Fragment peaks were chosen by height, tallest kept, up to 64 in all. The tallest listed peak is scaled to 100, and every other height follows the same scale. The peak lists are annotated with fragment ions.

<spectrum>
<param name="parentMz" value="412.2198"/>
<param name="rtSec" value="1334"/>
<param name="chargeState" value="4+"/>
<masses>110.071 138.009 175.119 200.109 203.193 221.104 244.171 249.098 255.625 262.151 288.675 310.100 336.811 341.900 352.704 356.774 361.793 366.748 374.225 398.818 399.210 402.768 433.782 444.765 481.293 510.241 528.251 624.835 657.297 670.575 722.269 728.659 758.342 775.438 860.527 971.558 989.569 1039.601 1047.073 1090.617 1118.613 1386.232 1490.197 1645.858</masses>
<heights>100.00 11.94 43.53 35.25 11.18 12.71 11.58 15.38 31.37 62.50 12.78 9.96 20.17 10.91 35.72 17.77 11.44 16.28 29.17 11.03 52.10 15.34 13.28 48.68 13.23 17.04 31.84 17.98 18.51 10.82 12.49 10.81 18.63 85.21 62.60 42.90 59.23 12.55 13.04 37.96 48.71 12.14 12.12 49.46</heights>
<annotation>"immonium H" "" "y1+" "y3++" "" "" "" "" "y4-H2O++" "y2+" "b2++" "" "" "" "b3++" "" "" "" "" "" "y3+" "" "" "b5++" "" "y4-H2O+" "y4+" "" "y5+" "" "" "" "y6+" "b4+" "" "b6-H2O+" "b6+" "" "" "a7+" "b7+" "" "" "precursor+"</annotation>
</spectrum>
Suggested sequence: (tmtpro)-RDQALTEEHSR
Posterior probability: 99%
Alternative assignments: -
PTMs: a TMTpro tag on the N-terminus
Molecular formula: C61[13C]7H113N21[15N]2O24
Theoretical neutral mass: 1644.8504 Da
Bond coverage: 9 of 10
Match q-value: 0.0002
Taxon: Rattus norvegicus
Stretches of unproven order: R1-D2

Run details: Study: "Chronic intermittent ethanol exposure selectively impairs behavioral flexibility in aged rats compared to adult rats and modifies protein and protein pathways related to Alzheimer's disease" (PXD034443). The sample material stems from Rattus norvegicus. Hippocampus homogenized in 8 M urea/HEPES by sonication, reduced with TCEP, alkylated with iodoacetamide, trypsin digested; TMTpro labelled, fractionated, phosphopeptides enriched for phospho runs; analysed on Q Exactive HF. Sample details: material: hippocampus; time: young adult (8 weeks old at start); tmt mix: ethanol gavage and water gavage rats; fraction: 7. The protein sample was treated with trypsin for digestion. Instrument | Q Exactive HF.